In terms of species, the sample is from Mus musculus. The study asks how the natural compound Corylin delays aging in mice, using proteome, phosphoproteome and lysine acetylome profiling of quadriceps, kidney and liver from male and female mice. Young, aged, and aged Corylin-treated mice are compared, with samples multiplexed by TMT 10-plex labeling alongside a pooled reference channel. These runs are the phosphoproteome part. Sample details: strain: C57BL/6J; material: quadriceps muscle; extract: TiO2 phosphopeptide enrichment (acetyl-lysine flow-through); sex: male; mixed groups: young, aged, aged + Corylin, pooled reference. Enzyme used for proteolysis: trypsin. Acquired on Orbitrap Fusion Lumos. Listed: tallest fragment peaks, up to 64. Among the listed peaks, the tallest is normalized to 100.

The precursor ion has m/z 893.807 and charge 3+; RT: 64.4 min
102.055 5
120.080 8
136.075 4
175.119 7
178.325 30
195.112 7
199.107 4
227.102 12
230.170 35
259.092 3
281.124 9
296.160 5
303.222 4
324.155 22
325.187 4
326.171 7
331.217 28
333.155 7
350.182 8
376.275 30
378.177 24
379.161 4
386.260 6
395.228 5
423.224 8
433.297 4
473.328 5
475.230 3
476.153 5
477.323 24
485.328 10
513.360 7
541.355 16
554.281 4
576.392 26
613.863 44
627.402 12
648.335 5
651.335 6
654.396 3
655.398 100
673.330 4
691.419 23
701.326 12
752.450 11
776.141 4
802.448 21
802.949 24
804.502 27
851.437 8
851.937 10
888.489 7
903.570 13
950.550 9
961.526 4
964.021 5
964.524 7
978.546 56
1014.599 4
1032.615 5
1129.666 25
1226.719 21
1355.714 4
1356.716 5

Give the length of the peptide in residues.
Length: 20 residues.

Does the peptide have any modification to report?
Yes. Modification entry: a TMT 6/10/11-plex tag on the N-terminus, phosphorylation on S10 and a TMT 6/10/11-plex tag on K20.

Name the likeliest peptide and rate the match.
* (tmt)-TPLNPPEPPS(ph)NPPEVLDVTK(tmt)	confident, 99%

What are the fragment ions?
{"immonium E": 102.055, "int. PP": 195.112, "int. PE-CO": 199.107, "int. PE": 227.102, "cleaved tag": 230.170, "a1": 303.222, "int. PPE": 324.155, "int. PLN": 325.187, "int. PEV": 326.171, "b1": 331.217, "y1": 376.275, "int. PPEV": 423.224, "int. PPS(ph)N": 476.153, "y2": 477.323, "a3": 513.360, "b3": 541.355, "int. PEVLD": 554.281, "y3": 576.392, "y9²⁺": 613.863, "a4": 627.402, "int. PLNPPE": 648.335, "int. PPEVLD": 651.335, "b4": 655.398, "y4": 691.419, "b5": 752.450, "y13-H3PO4²⁺": 802.448, "y13-H3PO4²⁺ M+1": 802.949, "y5": 804.502, "y13²⁺": 851.437, "y13²⁺ M+1": 851.937, "y6": 903.570, "a7": 950.550, "b7-NH3": 961.526, "y16-H3PO4²⁺": 964.021, "y16-H3PO4²⁺ M+1": 964.524, "b7": 978.546, "y7-H2O": 1014.599, "y7": 1032.615, "y8": 1129.666, "y9": 1226.719, "b11-H3PO4": 1355.714, "b11-H3PO4 M+1": 1356.716}

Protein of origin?
Titin (Ttn, A2ASS6), residues 32113 to 32132.